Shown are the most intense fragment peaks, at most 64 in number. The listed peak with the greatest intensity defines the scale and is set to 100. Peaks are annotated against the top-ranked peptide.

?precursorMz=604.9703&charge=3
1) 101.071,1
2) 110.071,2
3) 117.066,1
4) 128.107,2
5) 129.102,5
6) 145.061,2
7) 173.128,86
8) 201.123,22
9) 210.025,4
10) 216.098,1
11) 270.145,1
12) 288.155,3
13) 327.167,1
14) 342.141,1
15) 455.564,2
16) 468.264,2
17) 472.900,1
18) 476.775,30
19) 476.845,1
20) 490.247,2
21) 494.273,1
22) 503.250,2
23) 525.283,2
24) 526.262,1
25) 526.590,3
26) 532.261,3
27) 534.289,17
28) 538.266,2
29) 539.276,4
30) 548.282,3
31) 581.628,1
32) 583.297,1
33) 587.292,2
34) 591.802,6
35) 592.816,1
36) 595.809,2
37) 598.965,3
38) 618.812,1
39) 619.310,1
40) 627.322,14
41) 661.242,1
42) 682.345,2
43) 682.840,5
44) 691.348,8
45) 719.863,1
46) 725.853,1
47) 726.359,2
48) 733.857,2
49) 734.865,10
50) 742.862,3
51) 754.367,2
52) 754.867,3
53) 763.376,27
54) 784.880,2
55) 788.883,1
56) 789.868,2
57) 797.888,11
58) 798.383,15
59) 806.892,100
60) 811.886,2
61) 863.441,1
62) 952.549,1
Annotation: 101.071 (imm Q), 110.071 (imm H), 117.066 (internal SG-CO), 145.061 (internal SG), 173.128 (a2), 201.123 (b2), 216.098 (internal SQ), 270.145 (b3-H2O), 288.155 (b3), 327.167 (b4-H2O), 468.264 (y8-NH3++), 476.775 (y8++), 525.283 (y9-H2O++), 534.289 (y9++), 538.266 (y15+++), 591.802 (y10++), 598.965 (precursor-H2O+++), 618.812 (y11-NH3++), 619.310 (y11-NH3++ isotope), 627.322 (y11++), 682.345 (y12-H2O++), 682.840 (y12-NH3++), 691.348 (y12++), 726.359 (y13-NH3++), 734.865 (y13++), 754.367 (y14-H2O++), 754.867 (y14-NH3++), 763.376 (y14++), 797.888 (y15-H2O++), 798.383 (y15-H2O++ isotope), 806.892 (y15++), 863.441 (y16++), 952.549 (y8)
Potential peptides:
1. SLSGSQADDHIARRTAQ | 99%
Calculated monoisotopic mass: 1811.8874 Da | Share of listed intensity explained: 87% | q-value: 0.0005 | Taxon: Homo sapiens | Termini: one end was not made by the enzyme

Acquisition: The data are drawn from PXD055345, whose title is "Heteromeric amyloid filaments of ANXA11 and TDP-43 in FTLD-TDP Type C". Species of origin: Homo sapiens. Sample details: material: prefrontal cortex, sarkosyl-insoluble filament extract; clinical group: FTLD-TDP type C; extract: sarkosyl-insoluble, chymotrypsin digest; fraction: 1. Proteins were cut into peptides with chymotrypsin. Instrument: Q Exactive Plus; fragmentation: HCD.